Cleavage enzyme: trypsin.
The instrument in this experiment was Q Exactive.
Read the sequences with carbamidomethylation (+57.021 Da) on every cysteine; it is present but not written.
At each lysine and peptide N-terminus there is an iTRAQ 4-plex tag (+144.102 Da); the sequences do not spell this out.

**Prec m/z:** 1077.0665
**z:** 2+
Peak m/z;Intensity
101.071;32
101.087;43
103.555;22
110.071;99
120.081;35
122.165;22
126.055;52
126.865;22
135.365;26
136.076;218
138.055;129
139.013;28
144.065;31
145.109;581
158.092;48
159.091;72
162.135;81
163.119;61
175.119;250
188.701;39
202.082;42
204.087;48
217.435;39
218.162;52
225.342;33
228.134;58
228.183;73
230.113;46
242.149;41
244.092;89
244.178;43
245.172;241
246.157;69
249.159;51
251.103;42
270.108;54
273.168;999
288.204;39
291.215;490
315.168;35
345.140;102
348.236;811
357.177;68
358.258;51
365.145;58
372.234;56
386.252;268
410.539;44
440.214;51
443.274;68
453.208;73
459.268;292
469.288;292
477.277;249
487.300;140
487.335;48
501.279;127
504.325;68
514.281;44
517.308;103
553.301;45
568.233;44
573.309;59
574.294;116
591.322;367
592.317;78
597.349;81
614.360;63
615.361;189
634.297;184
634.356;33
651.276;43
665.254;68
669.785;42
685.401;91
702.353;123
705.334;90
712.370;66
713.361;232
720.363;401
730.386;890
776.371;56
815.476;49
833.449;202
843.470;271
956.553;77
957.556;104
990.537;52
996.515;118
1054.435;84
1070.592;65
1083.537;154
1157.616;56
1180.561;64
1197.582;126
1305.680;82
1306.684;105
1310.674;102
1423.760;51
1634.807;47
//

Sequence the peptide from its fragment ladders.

Precursor m/z 1077.0665, charge 2+, neutral mass 2152.118 Da.

y ladder as read from the C-terminus, with water plus a proton (19.018) as the base:
y1 291.215: +272.197 = K(+144.10)
y2 348.236: +57.021 = G
y3 477.277: +129.041 = E
y4 591.322: +114.045 = N
y5 720.363: +129.041 = E
y6 833.449: +113.086 = L/I
y7 996.515: +163.066 = Y
y8 1083.537: +87.022 = S
y9 1197.582: +114.045 = N
y10 1310.674: +113.092 = L/I
y11 1423.760: +113.086 = L/I
Last y ion to whole peptide (MH+): 729.37 = an unassigned stretch

b ions in order from the N-terminus, measured from a proton (1.007):
b1 273.168: +272.161 = Q with the terminal +144.10
b2 386.252: +113.084 = L/I
b3 487.300: +101.048 = T
b4 615.361: +128.061 = Q
b5 730.386: +115.025 = D
b6 843.470: +113.084 = L/I
b7 956.553: +113.083 = L/I
b8 1070.592: +114.039 = N
b9 1157.616: +87.024 = S

We match the spectrum to QLTQDLLNSYIENEGK, calculated mass 2152.126 Da. Caveat: nothing in these steps tells L from I.

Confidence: 0.99
Matched peaks: 101.071 -> imm. Q, 136.076 -> imm. Y, 145.109 -> cleaved tag, 202.082 -> internal NS, 228.134 -> internal LN, 230.113 -> internal TQ, 244.092 -> internal QD, 245.172 -> a_1, 251.103 -> internal SY, 273.168 -> b_1, 291.215 -> y_1, 315.168 -> internal LNS, 345.140 -> internal TQD, 348.236 -> y_2, 357.177 -> internal QDL, 358.258 -> a_2, 365.145 -> internal NSY, 386.252 -> b_2, 459.268 -> y_3-H2O, 469.288 -> b_3-H2O, 477.277 -> y_3, 487.300 -> b_3, 573.309 -> y_4-H2O, 574.294 -> y_4-NH3, 591.322 -> y_4, 597.349 -> b_4-H2O, 615.361 -> b_4, 702.353 -> y_5-H2O, 713.361 -> b_5-NH3, 720.363 -> y_5, 730.386 -> b_5, 815.476 -> a_6, 833.449 -> y_6, 843.470 -> b_6, 956.553 -> b_7, 996.515 -> y_7, 1070.592 -> b_8, 1083.537 -> y_8, 1157.616 -> b_9, 1180.561 -> y_9-NH3, 1197.582 -> y_9, 1310.674 -> y_10, 1423.760 -> y_11